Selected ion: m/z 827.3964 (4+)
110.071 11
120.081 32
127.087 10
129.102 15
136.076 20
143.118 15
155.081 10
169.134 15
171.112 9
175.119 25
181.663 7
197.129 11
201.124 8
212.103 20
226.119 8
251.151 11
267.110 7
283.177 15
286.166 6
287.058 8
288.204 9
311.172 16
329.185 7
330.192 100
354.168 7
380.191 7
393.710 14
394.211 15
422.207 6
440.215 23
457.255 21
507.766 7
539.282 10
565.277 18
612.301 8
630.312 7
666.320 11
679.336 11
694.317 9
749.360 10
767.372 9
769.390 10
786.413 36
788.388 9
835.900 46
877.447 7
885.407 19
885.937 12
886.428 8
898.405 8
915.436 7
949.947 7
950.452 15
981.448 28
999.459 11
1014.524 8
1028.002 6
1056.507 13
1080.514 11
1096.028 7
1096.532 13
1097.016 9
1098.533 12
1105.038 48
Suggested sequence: LHEGQTTMTVPGGVEVPVETDDIDHFGNRR (90%)
PTMs: none | Formula: C140H220N42O49S | Precursor error: -5.1 ppm | Explained intensity: 60% | Bonds covered: 15 of 29 | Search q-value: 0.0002 | Neutral mass: 3305.556 Da | Order not shown by the fragments: L1-H2, G4-Q5, G13-V14, E15-V16, P17-D22, I23-D24, H25-R29
Fragment annotation: y1 = 175.119; y6 = 786.413; y6(2+) = 393.710; y8 = 1014.524; y8(2+) = 507.766; y14(2+) = 835.900; y16(2+) = 949.947; y18(2+) = 1028.002; y19(2+) = 1056.507; y20(2+) = 1105.038; b2 = 251.151; b3 = 380.191; b5 = 565.277; b6 = 666.320; b7 = 767.372; b8 = 898.405; b9 = 999.459; b10 = 1098.533; y6-17 = 769.390; y20-18(2+) = 1096.028; y20-17(2+) = 1096.532; b7-18 = 749.360; b9-18 = 981.448; b10-18 = 1080.514; int PG-28 = 127.087; int PG = 155.081; int VP-28 = 169.134; int VP = 197.129; int TV = 201.124; int PGG = 212.103; int HE = 267.110; int VPGG = 311.172; int PGGVE = 440.215; int PGGVEV = 539.282; immonium H = 110.071; immonium F = 120.081; y16(2+) M+1 = 950.452

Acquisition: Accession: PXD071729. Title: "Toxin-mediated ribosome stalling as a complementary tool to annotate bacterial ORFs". Source organism: Mycobacterium tuberculosis H37Rv. enzyme=trypsin. Acquired on Orbitrap Eclipse.